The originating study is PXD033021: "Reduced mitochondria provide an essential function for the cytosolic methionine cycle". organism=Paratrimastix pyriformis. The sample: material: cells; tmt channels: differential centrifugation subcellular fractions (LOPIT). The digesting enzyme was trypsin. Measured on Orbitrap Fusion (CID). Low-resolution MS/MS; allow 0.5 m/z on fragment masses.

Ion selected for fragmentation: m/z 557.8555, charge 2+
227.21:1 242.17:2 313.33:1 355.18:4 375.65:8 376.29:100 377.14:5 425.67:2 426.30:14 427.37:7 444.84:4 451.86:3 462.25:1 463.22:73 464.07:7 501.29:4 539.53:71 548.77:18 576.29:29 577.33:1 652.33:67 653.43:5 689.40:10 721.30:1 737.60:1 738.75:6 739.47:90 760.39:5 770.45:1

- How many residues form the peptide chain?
  8 residues long.

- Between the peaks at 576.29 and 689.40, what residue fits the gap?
  The separation is 113.11, consistent with leucine or isoleucine (L/I) at residue mass 113.08.

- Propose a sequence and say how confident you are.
  * (ac)-ALQALLSK(tmt) [0.99]

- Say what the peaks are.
  - b3, 355.18
- y1, 376.29
- y1 isotope, 377.14
- b4, 426.30
- y6(2+), 444.84
- y2, 463.22
- y2 isotope, 464.07
- y7(2+), 501.29
- b5, 539.53
- p-H2O(2+), 548.77
- y3, 576.29
- y3 isotope, 577.33
- b6, 652.33
- b6 isotope, 653.43
- y4, 689.40
- b7, 739.47
- y5, 760.39

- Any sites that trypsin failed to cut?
  The peptide contains none.

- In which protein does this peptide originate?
  Phosphotransferase (A0SNW7), residues 2 to 9 (shared; other genes: 1).

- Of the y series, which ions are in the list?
  y1, y2, y3, y4, y5, y6 and y7.

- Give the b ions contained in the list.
  b3, b4, b5, b6 and b7.